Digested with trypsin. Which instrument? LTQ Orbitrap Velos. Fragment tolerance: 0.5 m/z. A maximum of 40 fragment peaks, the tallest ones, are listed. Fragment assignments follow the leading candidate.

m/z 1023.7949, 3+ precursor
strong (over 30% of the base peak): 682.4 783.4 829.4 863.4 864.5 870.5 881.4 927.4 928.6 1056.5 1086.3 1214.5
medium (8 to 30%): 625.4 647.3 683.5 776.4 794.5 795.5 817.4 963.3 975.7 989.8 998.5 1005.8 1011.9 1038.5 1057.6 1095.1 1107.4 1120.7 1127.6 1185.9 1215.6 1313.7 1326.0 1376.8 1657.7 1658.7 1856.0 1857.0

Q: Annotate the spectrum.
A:
ion	m/z
y5	625.4
y6	682.4
y7	783.4
y8	870.5
y9	927.4
y10	1056.5
y11	1127.6
y12	1214.5
y13	1313.7
y21²⁺	1095.1
b6	647.3
b7	794.5
b8	881.4
b10	1107.4
b15	1657.7
b15²⁺	829.4
b17	1856.0
y10-H2O	1038.5
b7-H2O	776.4
b8-H2O	863.4
b19-H2O²⁺	998.5
y6 13C	683.5
y10 13C	1057.6
y12 13C	1215.6
b15 13C	1658.7
b17 13C	1857.0

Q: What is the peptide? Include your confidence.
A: TSLTEDFSPESSYNVVVSAEGSTGTDDFK (high, 99%)

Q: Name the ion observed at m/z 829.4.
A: The identity of the m/z 829.4 peak is b15²⁺: the first 15 residues (TSLTEDFSPESSYNV), charge 2+.

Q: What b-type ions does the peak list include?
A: b6, b7, b8, b10, b15 and b17.